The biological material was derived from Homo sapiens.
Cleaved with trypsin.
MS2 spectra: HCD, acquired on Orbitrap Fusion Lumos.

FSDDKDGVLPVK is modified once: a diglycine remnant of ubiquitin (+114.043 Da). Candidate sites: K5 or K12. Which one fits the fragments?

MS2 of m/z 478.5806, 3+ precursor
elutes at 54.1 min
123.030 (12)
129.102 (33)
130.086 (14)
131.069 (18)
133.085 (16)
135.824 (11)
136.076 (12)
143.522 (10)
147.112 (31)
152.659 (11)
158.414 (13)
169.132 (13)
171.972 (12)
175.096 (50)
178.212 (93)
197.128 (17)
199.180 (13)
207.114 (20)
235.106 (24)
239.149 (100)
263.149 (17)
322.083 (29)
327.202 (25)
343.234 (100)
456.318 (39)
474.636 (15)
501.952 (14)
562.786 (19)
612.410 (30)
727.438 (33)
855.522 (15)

The peptide is FSDDK(gg)DGVLPVK; the site is K5. Ion evidence (y3+ at 343.234, y4+ at 456.318 and y7+ at 727.438) fits K5, not K12.

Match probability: 0.99
Fragment assignments: {"343.234": "y3+", "456.318": "y4+", "129.102": "y1-H2O+", "727.438": "y7+", "147.112": "y1+", "612.410": "y6+", "235.106": "b2+", "207.114": "a2+", "130.086": "y1-NH3+"}